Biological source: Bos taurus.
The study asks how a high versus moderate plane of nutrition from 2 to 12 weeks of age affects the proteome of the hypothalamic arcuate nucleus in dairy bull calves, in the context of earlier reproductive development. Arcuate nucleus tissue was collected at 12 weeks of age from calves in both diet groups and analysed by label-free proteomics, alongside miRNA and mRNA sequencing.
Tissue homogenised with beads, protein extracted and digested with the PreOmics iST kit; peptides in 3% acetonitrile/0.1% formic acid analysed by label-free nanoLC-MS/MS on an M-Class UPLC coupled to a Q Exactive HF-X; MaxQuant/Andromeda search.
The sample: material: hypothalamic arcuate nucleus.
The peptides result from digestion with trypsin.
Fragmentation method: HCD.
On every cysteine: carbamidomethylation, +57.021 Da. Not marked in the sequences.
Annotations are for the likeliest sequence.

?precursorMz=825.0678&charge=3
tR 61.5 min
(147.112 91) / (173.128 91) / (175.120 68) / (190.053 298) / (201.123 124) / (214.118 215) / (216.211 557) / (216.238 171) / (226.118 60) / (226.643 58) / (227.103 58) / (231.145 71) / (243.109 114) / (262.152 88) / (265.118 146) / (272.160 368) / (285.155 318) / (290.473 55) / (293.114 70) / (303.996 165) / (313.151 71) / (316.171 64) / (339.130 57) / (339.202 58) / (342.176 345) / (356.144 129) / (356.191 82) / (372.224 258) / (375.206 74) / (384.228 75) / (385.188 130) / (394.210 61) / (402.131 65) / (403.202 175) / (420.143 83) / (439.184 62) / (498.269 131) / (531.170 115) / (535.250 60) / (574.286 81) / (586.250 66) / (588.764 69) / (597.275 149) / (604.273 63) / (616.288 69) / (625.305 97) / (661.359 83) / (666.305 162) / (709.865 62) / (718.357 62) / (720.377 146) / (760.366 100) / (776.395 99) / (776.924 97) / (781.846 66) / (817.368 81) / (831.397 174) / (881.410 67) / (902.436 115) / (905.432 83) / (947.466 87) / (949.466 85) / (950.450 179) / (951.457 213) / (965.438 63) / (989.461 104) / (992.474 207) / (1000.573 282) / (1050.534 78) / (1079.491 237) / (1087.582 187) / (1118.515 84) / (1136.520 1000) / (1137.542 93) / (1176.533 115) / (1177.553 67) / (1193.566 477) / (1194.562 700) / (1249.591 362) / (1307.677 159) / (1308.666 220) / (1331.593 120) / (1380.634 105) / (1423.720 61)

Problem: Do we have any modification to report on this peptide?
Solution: Reportable modification: yes; oxidation on M10 and oxidation on M13.

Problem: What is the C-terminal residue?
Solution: K, that is, lysine.

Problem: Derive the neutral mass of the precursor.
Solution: 2472.182 Da, obtained as 3 × (m/z − 1.00728).

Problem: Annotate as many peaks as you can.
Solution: 147.11 y1 | 214.12 b2 | 285.16 b3 | 372.22 y3 | 384.23 b4 | 498.27 b5 | 535.25 y10-18^2 | 574.29 y5 | 666.31 y12^2 | 760.37 y6 | 781.85 y14-17^2 | 831.40 y7 | 902.44 y8 | 1331.59 y12

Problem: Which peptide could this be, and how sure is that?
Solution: {"VNAVNPTVVM(ox)TPM(ox)GQAAWSDPQK": 0.99}

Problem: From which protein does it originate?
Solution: L-xylulose reductase (DCXR, Q1JP75), residues 174 to 196.